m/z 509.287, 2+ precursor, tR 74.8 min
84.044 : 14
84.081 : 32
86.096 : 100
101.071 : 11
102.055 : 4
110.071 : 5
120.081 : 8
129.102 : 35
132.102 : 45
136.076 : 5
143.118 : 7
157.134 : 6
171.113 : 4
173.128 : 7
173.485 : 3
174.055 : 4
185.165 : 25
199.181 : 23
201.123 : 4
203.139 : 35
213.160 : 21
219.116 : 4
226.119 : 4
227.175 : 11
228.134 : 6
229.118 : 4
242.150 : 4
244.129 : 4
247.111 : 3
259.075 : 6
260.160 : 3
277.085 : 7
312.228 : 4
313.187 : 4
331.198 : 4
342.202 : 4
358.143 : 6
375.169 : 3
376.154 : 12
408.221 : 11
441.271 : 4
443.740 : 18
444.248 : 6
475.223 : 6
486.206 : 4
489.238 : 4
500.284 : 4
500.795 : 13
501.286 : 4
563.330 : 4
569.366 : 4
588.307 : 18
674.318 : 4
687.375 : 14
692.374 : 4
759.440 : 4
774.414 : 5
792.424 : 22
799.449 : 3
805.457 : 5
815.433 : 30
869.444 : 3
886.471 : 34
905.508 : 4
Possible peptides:
1. VLVEM[Oxidation]VQAL (99%)
Elemental formula: C45H80N10O14S | Measured neutral mass: 1016.559 Da | Residues the ladder does not order: V1-L2
Peak identities: 132.102 y1, 203.139 y2, 331.198 y3, 213.160 b2, 312.228 b3, 441.271 b4, 588.307 b5, 687.375 b6, 815.433 b7, 886.471 b8, 313.187 y3-18, 869.444 b8-17, 185.165 a2, 500.284 prec-18^2+, 201.123 internal-VE-28, 219.116 internal-M[Oxidation]V-28, 228.134 internal-VQ, 229.118 internal-VE, 247.111 internal-M[Oxidation]V, 259.075 internal-EM[Oxidation]-18, 277.085 internal-EM[Oxidation], 342.202 internal-LVE, 358.143 internal-VEM[Oxidation]-18, 375.169 internal-M[Oxidation]VQ, 376.154 internal-VEM[Oxidation], 475.223 internal-VEM[Oxidation]V, 489.238 internal-LVEM[Oxidation], 84.044 Imm-E-18, 86.096 Imm-L/I, 101.071 Imm-Q, 102.055 Imm-E

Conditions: Source species: Homo sapiens. The sample: run type: fraction series; strain: SK-N-MC expressing HLA-A*02:01; material: cells; health: Ewing sarcoma; treatment: interferon gamma; dose: 100 IU/mL; time: 24 h; extract: HLA class I peptides (bb7.2 immunoprecipitation); fraction: 8. Was there a digestion step? No, the peptides were measured without protease treatment. Fragmentation: HCD; instrument: Orbitrap Fusion.